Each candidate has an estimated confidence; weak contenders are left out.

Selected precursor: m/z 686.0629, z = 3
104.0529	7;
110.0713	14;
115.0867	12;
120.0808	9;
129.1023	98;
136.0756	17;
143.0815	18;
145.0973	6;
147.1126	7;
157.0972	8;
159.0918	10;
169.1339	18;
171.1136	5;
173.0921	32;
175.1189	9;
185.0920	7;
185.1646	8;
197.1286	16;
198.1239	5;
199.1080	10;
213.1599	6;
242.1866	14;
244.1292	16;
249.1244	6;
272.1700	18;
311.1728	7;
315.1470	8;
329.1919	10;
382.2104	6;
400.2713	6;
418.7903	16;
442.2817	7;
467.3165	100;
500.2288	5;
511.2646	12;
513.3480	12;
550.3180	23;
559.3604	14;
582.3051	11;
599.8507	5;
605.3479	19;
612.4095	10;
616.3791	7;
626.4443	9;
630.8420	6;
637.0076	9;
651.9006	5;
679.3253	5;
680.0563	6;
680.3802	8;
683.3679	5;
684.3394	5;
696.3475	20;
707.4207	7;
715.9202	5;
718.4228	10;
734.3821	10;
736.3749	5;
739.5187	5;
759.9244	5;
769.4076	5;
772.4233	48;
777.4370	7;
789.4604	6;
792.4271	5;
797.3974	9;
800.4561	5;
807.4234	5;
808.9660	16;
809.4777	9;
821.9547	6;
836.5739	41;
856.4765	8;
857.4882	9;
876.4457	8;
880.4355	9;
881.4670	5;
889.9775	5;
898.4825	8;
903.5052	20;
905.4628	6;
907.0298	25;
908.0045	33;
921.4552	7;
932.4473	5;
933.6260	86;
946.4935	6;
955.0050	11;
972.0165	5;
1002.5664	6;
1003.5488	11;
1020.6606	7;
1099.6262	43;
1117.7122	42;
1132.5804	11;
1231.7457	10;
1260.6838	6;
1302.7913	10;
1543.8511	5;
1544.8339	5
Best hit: AATPVWQANPSPPIILKRP - firm, 99%
Modifications: none
Calculated mass: 2055.1629 Da
Share of listed intensity explained: 43%
Cleavages seen: 15 of 18
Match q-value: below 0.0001
Protein match: Alpha/beta hydrolase (Amuc_0194, B2UM89)
Position in protein: 559-577
Neutral mass: 2055.167 Da
Peak annotations: 115.09 = a(2), 143.08 = b(2), 159.09 = Imm-W, 244.13 = b(3), 272.17 = y(2), 400.27 = y(3), 418.79 = y(7)++, 467.32 = y(8)++, 500.23 = internal-WQAN, 511.26 = internal-PVWQ, 513.35 = y(4), 559.36 = y(10)++, 582.31 = internal-PVWQA, 616.38 = y(11)++, 626.44 = y(5), 651.90 = y(12)++, 680.06 = precursor-H2O+++, 680.38 = precursor-NH3+++, 696.35 = internal-PVWQAN, 707.42 = y(13)-NH3++, 715.92 = y(13)++, 736.37 = b(7)-H2O, 739.52 = y(6), 800.46 = y(14)-NH3++, 807.42 = b(8)-H2O, 808.97 = y(14)++, 836.57 = y(7), 907.03 = y(16)++, 921.46 = b(9)-H2O, 933.63 = y(8), 1020.66 = y(9), 1117.71 = y(10), 1231.75 = y(11), 1302.79 = y(12)

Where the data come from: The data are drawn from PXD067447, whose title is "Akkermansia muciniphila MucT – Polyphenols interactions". The sample was obtained from Akkermansia muciniphila ATCC BAA-835. Experimental condition: strain: MucT (ATCC BAA-835); material: cells; medium: basal medium; treatment: vehicle control; time: 12 h. The peptides result from digestion with trypsin. MS instrument: Orbitrap Exploris 480 | fragmentation: HCD.